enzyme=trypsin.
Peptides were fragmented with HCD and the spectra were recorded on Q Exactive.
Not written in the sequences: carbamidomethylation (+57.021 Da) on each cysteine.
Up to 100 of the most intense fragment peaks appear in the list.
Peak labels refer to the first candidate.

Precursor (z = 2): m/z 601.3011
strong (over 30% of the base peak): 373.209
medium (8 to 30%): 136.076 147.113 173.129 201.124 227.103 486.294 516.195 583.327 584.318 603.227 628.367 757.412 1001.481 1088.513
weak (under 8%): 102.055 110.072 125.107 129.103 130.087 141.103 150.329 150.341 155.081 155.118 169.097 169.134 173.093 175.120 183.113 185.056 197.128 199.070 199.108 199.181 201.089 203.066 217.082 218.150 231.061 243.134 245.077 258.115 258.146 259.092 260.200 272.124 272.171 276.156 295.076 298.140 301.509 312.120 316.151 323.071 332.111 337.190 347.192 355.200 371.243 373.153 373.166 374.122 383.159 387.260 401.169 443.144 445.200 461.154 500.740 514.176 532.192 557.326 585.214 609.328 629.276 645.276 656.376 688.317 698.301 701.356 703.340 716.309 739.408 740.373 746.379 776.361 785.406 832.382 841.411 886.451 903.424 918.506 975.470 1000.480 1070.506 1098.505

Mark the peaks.
y1 +K 147.113 | y2 +E 276.156 | y3 +P 373.209 | y4 +I 486.294 | y5 +A 557.326 | y6 +A 628.367 | y7 +E 757.412 | y8 +E 886.451 | y9 +D 1001.481 | y10 +S 1088.513 | b2 +LS 201.124 | b3 +D 316.151 | b6 +EEA 645.276 | b7 +A 716.309 | y1-H2O 129.103 | y1-NH3 130.087 | y2-H2O 258.146 | y3-H2O 355.200 | y10-H2O 1070.506 | b2-H2O 183.113 | b3-H2O 298.140 | b7-H2O 698.301 | a2 173.129 | a7 688.317 | int EA-CO 173.093 | int SD-H2O 185.056 | int PE-CO 199.108 | int EA 201.089 | int SD 203.066 | int DE-CO 217.082 | int PE 227.103 | int DE 245.077 | int EE 259.092 | int EAA 272.124 | int SDE 332.111 | int DEE 374.122 | int EEAA 401.169 | int SDEE 461.154 | immonium E 102.055

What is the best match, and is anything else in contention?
{"LSDEEAAIPEK": 0.99}

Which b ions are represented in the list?
b2, b3, b6 and b7.

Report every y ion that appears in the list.
y1, y2, y3, y4, y5, y6, y7, y8, y9 and y10.

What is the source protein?
Treacle ribosome biosis factor 1 (TCOF1, A0A8V0YL15, Gallus gallus), residues 140 to 150 (other genes whose proteins hold it: 1).